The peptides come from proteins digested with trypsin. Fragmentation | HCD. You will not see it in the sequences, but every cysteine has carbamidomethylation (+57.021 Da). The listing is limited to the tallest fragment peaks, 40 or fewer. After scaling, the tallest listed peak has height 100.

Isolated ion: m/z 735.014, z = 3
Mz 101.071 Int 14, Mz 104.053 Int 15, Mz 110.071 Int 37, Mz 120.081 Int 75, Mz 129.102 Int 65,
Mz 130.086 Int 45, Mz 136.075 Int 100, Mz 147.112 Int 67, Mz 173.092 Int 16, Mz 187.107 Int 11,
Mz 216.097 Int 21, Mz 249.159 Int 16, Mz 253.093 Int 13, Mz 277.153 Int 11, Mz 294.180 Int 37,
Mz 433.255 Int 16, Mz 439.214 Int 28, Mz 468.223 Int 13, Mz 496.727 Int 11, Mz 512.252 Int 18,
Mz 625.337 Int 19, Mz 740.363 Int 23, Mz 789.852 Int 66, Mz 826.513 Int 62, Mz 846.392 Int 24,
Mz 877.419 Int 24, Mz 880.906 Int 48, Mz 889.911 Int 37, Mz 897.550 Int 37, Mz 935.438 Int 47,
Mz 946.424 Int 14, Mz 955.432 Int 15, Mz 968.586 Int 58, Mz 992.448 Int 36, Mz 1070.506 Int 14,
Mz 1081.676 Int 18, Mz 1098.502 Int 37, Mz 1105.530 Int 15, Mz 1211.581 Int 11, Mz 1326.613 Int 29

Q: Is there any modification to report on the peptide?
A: No, nothing to report.

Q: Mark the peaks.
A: y1 at 147.112, y2 at 294.180, y4 at 512.252, y5 at 625.337, y6 at 740.363, y7 at 877.419, y7 2+ at 439.214, y8 at 992.448, y8 2+ at 496.727, y9 at 1105.530, b2 at 277.153, b3 at 433.255, b8 at 935.438, b8 2+ at 468.223, b9 at 1098.502, b10 at 1211.581, b11 at 1326.613, b13 2+ at 789.852, b14 2+ at 846.392, b15 2+ at 889.911, b16 2+ at 955.432, y1-H2O at 129.102, y1-NH3 at 130.086, b15-H2O 2+ at 880.906, b16-H2O 2+ at 946.424, a2 at 249.159, a9 at 1070.506, int(DH) at 253.093, immonium M at 104.053, immonium H at 110.071, immonium F at 120.081, immonium Y at 136.075

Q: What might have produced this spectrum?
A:
#1 YLRPSCTGYIDHDISMFK - 99%

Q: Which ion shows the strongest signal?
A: At m/z 136.075: immonium Y, corresponding to the immonium ion of tyrosine.

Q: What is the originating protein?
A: Protein CIMAP1C (CIMAP1C, Q8IXM7), residues 46 to 63.